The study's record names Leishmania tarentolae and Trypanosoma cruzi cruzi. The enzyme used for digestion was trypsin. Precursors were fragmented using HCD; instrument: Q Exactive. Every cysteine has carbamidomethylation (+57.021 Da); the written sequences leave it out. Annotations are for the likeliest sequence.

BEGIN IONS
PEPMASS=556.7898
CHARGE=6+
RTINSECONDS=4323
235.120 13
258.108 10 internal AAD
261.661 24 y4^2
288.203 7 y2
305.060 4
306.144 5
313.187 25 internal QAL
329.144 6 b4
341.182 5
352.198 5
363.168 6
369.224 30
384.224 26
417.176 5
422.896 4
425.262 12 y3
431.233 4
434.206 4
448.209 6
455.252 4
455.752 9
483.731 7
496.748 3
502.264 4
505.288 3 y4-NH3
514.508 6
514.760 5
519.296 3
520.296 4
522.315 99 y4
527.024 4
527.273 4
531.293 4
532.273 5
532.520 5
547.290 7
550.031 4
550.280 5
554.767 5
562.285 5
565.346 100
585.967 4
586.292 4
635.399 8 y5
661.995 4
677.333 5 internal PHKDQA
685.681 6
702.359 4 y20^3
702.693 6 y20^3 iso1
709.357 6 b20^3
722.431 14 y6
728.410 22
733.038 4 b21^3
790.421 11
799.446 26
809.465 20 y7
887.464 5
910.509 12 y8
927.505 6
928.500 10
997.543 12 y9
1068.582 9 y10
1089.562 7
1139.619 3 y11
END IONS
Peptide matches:
#1 AAADLPHKDQALPPHPQSHNAAASTSSLPHLR, 0.90
Monoisotopic mass: 3334.6919 Da
Error: +1.0 ppm
Intensity explained: 41%
Bond coverage: 13 of 31
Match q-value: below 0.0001
From protein: tRNA/rRNA methyltransferase SpoU type domain-containing protein (LtaPh_2418100, A0A640KIY7)
Measured neutral mass: 3334.695 Da